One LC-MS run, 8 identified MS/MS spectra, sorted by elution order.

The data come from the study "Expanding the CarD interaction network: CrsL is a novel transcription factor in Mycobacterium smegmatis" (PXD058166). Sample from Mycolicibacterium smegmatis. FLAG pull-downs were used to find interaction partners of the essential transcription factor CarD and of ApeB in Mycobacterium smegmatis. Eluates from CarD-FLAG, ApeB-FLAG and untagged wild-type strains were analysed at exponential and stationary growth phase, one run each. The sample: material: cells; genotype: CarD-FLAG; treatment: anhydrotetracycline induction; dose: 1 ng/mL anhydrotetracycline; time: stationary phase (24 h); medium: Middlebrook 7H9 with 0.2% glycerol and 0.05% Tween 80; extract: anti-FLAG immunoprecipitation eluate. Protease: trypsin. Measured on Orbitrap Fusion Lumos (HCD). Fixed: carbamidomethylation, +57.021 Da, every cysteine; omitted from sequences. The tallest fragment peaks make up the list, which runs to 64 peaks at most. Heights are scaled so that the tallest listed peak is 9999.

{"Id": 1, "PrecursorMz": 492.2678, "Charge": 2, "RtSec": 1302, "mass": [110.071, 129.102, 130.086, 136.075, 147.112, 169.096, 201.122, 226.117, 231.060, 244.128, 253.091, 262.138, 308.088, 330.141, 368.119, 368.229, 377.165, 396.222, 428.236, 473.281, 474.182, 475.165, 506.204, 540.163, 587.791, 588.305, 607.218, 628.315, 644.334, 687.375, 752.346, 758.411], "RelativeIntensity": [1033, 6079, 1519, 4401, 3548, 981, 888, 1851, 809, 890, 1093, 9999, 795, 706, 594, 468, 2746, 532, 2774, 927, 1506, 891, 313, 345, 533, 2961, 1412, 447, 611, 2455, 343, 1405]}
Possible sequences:
1. AGPAVDALNR, probability 99%
Assignments: 473.281 (y4) | 588.305 (y5) | 687.375 (y6) | 758.411 (y7) | 428.236 (y8++) | 226.117 (b3) | 396.222 (b5) | 368.229 (a5)

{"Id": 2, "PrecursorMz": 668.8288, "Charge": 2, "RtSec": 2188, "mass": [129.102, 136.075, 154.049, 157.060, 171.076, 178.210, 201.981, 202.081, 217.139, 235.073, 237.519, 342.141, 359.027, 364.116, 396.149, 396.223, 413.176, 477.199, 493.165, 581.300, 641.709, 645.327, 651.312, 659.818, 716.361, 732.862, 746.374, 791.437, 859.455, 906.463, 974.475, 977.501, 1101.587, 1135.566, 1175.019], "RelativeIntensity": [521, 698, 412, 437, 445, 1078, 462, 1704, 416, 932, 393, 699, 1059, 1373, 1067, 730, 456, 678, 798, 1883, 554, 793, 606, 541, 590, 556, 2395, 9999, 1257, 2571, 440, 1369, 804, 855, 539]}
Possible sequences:
1. SNGTADPLGTFTR, probability 90%
Protein's organism: Mycolicibacterium smegmatis
Assignments: 581.300 (y5) | 791.437 (y7) | 396.223 (y7++) | 906.463 (y8) | 977.501 (y9) | 1135.566 (y11) | 202.081 (b2) | 342.141 (b4-H2O) | 413.176 (b5-H2O) | 659.818 (p-H2O++)

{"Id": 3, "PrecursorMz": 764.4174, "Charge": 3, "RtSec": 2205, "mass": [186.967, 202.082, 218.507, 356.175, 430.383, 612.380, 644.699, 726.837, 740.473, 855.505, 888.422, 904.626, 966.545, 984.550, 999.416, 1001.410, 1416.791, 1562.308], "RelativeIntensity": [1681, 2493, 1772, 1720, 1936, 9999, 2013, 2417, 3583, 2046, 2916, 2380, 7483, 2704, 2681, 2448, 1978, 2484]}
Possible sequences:
1. SNGTPTHTLSVLVEDKPGVLAR, probability 90%
Protein's organism: Mycolicibacterium smegmatis
Assignments: 612.380 (y6) | 740.473 (y7) | 855.505 (y8) | 984.550 (y9) | 966.545 (y18++) | 202.082 (b2)

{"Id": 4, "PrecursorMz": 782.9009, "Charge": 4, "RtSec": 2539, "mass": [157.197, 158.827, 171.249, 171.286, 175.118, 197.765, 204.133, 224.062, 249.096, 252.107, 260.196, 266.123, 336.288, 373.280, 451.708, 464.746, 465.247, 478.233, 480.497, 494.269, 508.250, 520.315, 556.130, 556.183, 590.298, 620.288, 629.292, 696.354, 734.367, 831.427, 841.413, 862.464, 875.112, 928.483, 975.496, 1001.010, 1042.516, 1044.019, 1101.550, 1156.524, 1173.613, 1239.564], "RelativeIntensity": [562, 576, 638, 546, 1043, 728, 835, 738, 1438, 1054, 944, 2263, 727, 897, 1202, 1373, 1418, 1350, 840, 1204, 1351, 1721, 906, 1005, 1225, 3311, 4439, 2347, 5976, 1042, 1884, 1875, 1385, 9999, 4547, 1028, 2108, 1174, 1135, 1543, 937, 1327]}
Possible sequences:
1. HQLEHEQILPRPGWVEHNPVEIWER, probability 90%
Protein's organism: Mycolicibacterium smegmatis
Assignments: 175.118 (y1) | 831.427 (y6) | 928.483 (y7) | 464.746 (y7++) | 1042.516 (y8) | 590.298 (y9++) | 1001.010 (y16++) | 266.123 (b2) | 508.250 (b4) | 451.708 (b7++) | 975.496 (b16++) | 1044.019 (b17++) | 696.354 (b17+++) | 734.367 (b18+++) | 249.096 (b2-NH3) | 252.107 (internal HN) | 465.247 (y7++ isotope)

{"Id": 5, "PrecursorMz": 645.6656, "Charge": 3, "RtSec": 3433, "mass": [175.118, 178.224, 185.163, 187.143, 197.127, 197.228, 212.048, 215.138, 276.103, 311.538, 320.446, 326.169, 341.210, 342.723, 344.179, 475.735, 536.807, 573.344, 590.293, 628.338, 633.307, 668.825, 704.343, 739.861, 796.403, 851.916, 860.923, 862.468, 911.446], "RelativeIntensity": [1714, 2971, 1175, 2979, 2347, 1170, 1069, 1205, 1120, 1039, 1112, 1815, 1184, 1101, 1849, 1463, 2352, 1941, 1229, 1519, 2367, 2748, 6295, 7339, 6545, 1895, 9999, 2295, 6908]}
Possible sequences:
1. ITELAAALSDDFDRLER, probability 99%
Protein's organism: Mycolicibacterium smegmatis
Assignments: 175.118 (y1) | 573.344 (y4) | 475.735 (y7++) | 633.307 (y10++) | 668.825 (y11++) | 704.343 (y12++) | 739.861 (y13++) | 796.403 (y14++) | 860.923 (y15++) | 911.446 (y16++) | 215.138 (b2) | 344.179 (b3) | 851.916 (y15-H2O++) | 197.127 (b2-H2O) | 326.169 (b3-H2O) | 187.143 (a2)

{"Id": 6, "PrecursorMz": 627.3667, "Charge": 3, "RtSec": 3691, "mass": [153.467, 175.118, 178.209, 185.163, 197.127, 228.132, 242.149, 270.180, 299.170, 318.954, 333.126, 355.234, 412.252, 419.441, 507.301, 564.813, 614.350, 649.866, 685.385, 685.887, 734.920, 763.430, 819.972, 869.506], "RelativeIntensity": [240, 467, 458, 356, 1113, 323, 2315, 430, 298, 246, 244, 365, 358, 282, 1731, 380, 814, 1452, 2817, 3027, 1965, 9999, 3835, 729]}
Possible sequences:
1. AAVIGVAAVDAGLRAWALR, probability 99%
Protein's organism: Mycolicibacterium smegmatis
Assignments: 175.118 (y1) | 507.301 (y9++) | 564.813 (y10++) | 614.350 (y11++) | 649.866 (y12++) | 685.385 (y13++) | 734.920 (y14++) | 763.430 (y15++) | 819.972 (y16++) | 869.506 (y17++) | 242.149 (b3) | 355.234 (b4) | 412.252 (b5) | 228.132 (internal GVA) | 270.180 (internal VIG) | 299.170 (internal GVAA) | 685.887 (y13++ isotope)

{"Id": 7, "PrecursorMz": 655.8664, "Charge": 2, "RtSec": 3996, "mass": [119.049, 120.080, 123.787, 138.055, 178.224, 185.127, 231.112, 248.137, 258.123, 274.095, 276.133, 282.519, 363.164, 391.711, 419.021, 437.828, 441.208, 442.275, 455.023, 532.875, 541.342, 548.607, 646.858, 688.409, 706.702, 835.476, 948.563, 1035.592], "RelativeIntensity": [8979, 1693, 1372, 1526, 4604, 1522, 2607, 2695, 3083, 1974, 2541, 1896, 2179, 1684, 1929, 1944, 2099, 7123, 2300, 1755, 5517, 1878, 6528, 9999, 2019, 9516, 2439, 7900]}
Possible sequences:
1. QFSLFFVPVAR, probability 99%
Assignments: 442.275 (y4) | 541.342 (y5) | 688.409 (y6) | 835.476 (y7) | 948.563 (y8) | 1035.592 (y9) | 276.133 (b2) | 363.164 (b3) | 258.123 (b2-H2O) | 248.137 (a2) | 646.858 (p-H2O++) | 120.080 (Imm-F)

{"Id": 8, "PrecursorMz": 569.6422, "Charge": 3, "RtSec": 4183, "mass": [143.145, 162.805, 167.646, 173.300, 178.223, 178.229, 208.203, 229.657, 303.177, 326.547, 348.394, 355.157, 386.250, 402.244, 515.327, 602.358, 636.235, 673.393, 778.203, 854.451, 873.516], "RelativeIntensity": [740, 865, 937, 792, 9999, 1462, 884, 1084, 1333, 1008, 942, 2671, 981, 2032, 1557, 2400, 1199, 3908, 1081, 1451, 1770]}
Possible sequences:
1. MSPYEILTVASLVQR, probability 90%
Protein's organism: Mycolicibacterium smegmatis
Assignments: 303.177 (y2) | 402.244 (y3) | 515.327 (y4) | 602.358 (y5) | 673.393 (y6) | 873.516 (y8)